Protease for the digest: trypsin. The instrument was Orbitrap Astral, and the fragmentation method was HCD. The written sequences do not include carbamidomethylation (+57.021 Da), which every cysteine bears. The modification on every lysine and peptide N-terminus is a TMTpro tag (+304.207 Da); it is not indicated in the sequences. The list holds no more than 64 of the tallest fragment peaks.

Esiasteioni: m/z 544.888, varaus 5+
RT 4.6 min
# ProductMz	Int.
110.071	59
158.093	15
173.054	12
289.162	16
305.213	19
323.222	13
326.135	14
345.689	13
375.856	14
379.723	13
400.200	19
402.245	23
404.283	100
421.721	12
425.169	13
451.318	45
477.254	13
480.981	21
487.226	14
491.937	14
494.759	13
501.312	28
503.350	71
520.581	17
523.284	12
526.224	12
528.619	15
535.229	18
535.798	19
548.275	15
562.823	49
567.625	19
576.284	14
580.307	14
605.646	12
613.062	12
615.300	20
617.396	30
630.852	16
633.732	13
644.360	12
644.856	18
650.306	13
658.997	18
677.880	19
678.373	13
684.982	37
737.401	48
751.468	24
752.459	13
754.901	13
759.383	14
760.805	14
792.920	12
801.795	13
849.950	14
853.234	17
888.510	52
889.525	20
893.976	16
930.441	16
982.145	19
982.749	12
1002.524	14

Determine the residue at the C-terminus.
The residue is arginine (R).

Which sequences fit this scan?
{"VVNEGSDGGQSVYHVHLHVLGGR": "near certain"}

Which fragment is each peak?
immonium H at 110.071, y1-NH3 at 158.093, internal DG at 173.054, y3 at 289.162, whole tag at 305.213, internal VYH at 400.200, y4 at 402.245, b1 at 404.283, internal SVYH at 487.226, y13^3 at 491.937, y5 at 501.312, b2 at 503.350, y10^2 at 562.823, b3 at 617.396, y11^2 at 644.360, y11^2 isotope at 644.856, y19^3 at 658.997, y13^2 at 737.401, y7 at 751.468, y14-NH3^2 at 792.920, y16-NH3^2 at 849.950, y8 at 888.510

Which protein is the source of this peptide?
Adenosine 5'-monophosphoramidase HINT1 (HINT1, P49773), residues 97 to 119.